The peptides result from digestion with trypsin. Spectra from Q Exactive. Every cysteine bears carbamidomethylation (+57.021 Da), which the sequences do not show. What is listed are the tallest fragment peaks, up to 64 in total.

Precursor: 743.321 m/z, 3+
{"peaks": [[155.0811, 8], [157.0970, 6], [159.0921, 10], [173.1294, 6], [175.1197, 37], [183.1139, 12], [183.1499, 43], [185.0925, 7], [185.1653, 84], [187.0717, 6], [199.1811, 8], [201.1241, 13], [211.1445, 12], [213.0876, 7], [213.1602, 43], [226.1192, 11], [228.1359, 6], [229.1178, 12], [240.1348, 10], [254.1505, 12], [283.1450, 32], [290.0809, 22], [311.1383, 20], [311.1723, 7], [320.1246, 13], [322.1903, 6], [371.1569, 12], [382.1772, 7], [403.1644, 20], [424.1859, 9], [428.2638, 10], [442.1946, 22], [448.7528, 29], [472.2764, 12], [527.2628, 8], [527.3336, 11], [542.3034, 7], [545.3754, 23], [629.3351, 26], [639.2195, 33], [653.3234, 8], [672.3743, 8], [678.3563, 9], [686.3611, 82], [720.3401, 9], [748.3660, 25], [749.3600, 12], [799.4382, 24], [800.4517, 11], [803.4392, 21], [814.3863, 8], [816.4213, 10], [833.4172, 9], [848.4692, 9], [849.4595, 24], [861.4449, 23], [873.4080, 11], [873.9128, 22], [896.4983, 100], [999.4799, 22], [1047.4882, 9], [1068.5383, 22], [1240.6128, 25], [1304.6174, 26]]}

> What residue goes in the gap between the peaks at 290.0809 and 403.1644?
Between the peaks lies a gap of 113.0835, matching leucine or isoleucine (L/I), for which the residue mass is 113.0841.

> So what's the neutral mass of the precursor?
2226.941 Da, which is the difference m/z − 1.00728 multiplied by 3.

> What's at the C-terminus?
Arginine (R).

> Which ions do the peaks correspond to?
- y1, 175.12
- internal GPV, 254.15
- b2, 290.08
- internal FGD, 320.12
- b3, 403.16
- y4, 428.26
- y9++, 448.75
- y5, 542.30
- y6, 629.34
- y7, 686.36
- y8, 799.44
- y9, 896.50
- y11, 1068.54

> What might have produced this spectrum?
CELCDDGYFGDPLGSNGPVR (prob. 0.99)

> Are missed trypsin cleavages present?
No.

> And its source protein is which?
Laminin subunit gamma-1 (Lamc1, P02468), residues 802 to 821.